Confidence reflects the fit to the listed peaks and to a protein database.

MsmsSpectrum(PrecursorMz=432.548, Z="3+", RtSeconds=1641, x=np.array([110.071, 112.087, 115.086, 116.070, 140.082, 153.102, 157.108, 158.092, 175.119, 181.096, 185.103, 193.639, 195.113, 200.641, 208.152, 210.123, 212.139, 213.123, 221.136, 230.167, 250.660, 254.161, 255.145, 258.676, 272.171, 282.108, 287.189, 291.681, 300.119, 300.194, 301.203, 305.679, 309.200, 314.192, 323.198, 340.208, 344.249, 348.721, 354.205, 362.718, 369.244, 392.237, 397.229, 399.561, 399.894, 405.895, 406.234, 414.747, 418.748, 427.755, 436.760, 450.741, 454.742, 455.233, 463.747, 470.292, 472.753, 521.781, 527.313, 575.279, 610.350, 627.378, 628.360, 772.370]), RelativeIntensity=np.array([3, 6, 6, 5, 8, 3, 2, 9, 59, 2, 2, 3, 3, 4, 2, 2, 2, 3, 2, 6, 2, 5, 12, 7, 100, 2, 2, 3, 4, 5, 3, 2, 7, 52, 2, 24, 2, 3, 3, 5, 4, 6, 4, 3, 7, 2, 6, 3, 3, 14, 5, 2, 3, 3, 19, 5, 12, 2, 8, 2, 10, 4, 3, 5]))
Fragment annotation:
272.171 → y2
175.119 → y1
314.192 → b4-H3PO4²⁺
463.747 → b7-H3PO4²⁺
255.145 → y2-NH3
158.092 → y1-NH3
527.313 → b3-NH3
399.894 → precursor-H3PO4³⁺
112.087 → Imm-R-NH3
406.234 → b6-H3PO4²⁺
254.161 → y2-H2O
362.718 → b5-H3PO4²⁺
470.292 → b2-NH3
627.378 → b4-H3PO4
300.119 → int PSD
193.639 → b1²⁺
282.108 → int PSD-H2O
157.108 → y1-H2O
Ranking:
#1 (+229.16)-RTGT(+79.97)PSDPR (prob. 80%)
#2 (+229.16)-RTGTPS(+79.97)DPR (prob. 15%)
Taxon: Homo sapiens; Observed mass: 1294.622 Da

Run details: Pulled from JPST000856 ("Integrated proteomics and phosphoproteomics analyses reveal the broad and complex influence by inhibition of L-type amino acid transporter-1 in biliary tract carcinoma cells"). The sample derives from Homo sapiens. Recorded for this sample: strain: HuCCT1; material: biliary tract cancer cells; extract: IMAC phosphopeptide enrichment. Digestion of the proteins employed trypsin. MS/MS acquired on Q Exactive.